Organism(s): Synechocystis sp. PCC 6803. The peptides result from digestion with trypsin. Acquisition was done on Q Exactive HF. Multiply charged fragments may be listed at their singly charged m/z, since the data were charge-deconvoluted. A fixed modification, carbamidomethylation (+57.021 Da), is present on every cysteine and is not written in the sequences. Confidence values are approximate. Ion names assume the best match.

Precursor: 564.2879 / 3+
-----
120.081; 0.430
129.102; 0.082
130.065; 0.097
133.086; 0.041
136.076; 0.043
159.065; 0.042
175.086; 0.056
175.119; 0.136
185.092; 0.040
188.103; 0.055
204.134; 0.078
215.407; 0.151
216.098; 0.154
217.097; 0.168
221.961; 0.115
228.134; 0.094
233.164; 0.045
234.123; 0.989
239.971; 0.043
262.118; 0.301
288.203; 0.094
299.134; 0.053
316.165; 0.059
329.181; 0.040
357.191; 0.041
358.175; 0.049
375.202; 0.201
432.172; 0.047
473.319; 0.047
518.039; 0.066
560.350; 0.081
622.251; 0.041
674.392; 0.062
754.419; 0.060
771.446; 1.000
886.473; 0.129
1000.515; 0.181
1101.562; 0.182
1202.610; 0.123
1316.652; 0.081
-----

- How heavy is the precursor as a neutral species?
  1689.842 Da, found by subtracting 1.00728 from the m/z and multiplying the difference by 3.

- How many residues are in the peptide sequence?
  A total of 15 residues.

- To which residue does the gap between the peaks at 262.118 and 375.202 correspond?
  Subtraction gives 113.084, which matches the residue mass of leucine or isoleucine (L/I) (113.084).

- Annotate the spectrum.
    175.119 y1
  288.203 y2
  473.319 y4
  560.350 y5
  674.392 y6
  771.446 y7
  886.473 y8
  1000.515 y9
  1101.562 y10
  1202.610 y11
  1316.652 y12
  262.118 b2
  375.202 b3
  754.419 y7-17
  357.191 b3-18
  358.175 b3-17
  234.123 a2
  188.103 NT-28 internal
  216.098 NT internal
  228.134 LN internal
  299.134 PNS internal
  329.181 LNT internal
  432.172 TTND internal
  120.081 imm F

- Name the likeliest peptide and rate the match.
  NFLNTTNDPNSGKIR
Certainty: 99%
Alternative assignments: none

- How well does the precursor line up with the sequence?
  The calculated m/z equals 564.2884; accordingly, the error equals -0.9 ppm.

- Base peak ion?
  That's y7 at m/z 771.446, in other words the last 7 residues (PNSGKIR), charge 1+.